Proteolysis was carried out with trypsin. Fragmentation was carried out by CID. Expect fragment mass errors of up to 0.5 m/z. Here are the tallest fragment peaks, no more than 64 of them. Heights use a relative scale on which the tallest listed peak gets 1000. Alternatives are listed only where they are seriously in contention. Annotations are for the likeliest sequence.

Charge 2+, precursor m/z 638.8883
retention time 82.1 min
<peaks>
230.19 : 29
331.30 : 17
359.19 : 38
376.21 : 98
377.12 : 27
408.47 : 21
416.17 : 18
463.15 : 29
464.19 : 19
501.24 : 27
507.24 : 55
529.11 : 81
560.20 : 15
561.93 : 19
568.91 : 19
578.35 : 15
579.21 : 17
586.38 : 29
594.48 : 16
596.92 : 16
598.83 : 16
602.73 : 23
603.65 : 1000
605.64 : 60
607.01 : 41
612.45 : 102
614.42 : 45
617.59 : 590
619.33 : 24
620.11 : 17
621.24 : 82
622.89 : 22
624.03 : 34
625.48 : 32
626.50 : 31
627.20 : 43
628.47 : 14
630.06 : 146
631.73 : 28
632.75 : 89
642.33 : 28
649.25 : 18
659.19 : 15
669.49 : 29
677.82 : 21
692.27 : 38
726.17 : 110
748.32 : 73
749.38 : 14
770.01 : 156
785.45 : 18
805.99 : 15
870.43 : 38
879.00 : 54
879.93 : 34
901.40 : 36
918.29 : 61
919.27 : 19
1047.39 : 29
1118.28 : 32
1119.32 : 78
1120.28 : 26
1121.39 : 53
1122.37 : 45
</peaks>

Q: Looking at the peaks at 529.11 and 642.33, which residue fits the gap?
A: The match is leucine or isoleucine (L/I): gap 113.22, residue mass 113.08.

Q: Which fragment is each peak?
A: 630.06 precursor-H2O 2+, 376.21 y1, 529.11 b3, 748.32 y4, 507.24 y2, 642.33 b4, 377.12 y1 isotope, 501.24 a3, 749.38 y4 isotope

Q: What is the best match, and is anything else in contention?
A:
  [TMT6plex]-EGLLQMK[TMT6plex] (prob. 0.95)

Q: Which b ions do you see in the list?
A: b3 and b4.

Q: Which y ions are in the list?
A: y1, y2 and y4.